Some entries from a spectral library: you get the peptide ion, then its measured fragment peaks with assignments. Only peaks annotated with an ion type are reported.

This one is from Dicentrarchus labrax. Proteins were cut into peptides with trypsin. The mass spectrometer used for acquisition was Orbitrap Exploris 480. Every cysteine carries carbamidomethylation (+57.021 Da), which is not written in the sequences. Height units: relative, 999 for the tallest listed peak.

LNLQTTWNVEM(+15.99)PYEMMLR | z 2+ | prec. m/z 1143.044
136.075 : 272 = Y immonium
159.093 : 181 = W immonium
175.119 : 320 = y1
228.134 : 999 = b2
341.218 : 365 = b3
550.285 : 226 = y4
939.443 : 932 = y7
1086.489 : 337 = y8
1151.520 : 448 = y9-CH4SO
1215.520 : 576 = y9
1250.590 : 280 = y10-CH4SO
1364.631 : 521 = y11-CH4SO
1428.633 : 516 = y11
1550.704 : 346 = y12-CH4SO
1614.706 : 380 = y12
1752.815 : 255 = y14-CH4SO
1816.812 : 179 = y14
Confidence: near certain, 99%